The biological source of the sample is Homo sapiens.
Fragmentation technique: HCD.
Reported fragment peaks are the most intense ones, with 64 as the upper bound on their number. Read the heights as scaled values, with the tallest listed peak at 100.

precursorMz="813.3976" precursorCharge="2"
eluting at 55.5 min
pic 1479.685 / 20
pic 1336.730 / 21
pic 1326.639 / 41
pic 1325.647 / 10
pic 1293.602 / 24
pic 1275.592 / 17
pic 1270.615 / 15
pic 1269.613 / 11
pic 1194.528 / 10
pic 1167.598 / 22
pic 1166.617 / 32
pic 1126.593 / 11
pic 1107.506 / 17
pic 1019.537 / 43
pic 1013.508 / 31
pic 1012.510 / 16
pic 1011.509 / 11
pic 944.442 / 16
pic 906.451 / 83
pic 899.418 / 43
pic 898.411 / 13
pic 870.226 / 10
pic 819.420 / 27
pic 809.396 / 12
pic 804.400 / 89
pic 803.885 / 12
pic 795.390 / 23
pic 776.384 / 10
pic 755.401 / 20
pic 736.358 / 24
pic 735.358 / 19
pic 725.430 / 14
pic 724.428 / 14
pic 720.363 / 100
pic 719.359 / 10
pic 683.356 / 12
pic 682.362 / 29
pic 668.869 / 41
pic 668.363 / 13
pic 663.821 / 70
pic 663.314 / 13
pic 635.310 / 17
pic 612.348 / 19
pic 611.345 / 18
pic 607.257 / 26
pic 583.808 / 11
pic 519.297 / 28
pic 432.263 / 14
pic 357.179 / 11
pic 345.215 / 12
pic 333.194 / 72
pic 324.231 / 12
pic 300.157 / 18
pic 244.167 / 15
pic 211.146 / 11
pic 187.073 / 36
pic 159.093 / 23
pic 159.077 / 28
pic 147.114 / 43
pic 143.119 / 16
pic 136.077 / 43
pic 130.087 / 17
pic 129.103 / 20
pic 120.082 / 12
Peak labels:
147.114 → y1
333.194 → y2
432.263 → y3
519.297 → y4
682.362 → y5
819.420 → y6
906.451 → y7
1019.537 → y8
1166.617 → y9
583.808 → y9^2
1326.639 → y10
663.821 → y10^2
720.363 → y11^2
187.073 → b2
300.157 → b3
607.257 → b5
944.442 → b8
1107.506 → b9
1194.528 → b10
1293.602 → b11
1479.685 → b12
129.103 → y1-H2O
130.087 → y1-NH3
1275.592 → b11-H2O
159.077 → a2
804.400 → p-H2O^2
120.082 → immonium F
136.077 → immonium Y
159.093 → immonium W
Best match: EGIC[Carbamidomethyl]FLSHYSVWK [50%] / EIGC[Carbamidomethyl]FLSHYSVWK [25%]
These differ by one swap of neighbours.